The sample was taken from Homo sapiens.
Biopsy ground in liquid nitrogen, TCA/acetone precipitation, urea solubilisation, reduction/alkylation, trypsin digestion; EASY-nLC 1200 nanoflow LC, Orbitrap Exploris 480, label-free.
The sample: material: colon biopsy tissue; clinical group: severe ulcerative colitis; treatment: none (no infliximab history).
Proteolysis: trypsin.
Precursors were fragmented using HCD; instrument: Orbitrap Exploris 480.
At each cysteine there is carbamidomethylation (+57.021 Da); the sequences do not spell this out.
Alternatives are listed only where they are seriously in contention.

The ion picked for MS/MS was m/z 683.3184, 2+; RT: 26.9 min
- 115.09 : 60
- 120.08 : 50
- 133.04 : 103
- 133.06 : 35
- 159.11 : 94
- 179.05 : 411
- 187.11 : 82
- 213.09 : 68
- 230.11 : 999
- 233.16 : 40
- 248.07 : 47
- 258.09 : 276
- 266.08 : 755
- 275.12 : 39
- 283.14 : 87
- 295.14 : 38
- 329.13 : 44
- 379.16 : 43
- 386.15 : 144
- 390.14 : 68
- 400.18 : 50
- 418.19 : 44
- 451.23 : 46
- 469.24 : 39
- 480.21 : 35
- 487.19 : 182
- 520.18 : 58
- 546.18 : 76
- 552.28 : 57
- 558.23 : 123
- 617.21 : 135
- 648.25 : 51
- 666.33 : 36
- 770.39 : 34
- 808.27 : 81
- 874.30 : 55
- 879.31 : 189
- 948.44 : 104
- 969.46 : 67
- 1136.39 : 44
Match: SVSGSPGQSVTISC
Confidence in the match: 0.90
Lower-ranked matches: none in contention
Elemental formula: C54H92N16O23S
Matched intensity: 39%
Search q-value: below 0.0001
Precursor neutral mass: 1364.622 Da
Peptide ends: one end was not made by the enzyme
Residues whose order the peaks leave open: S1-V2, S3-S5, P6-V10
Identified fragments: 133.04 (immonium C(cam)) | 159.11 (a2) | 179.05 (y1) | 187.11 (b2) | 248.07 (y2-H2O) | 266.08 (y2) | 283.14 (int(PGQ)) | 379.16 (y3) | 400.18 (b5-H2O) | 418.19 (b5) | 469.24 (int(PGQSV)) | 480.21 (y4) | 948.44 (y9) | 969.46 (b11-H2O)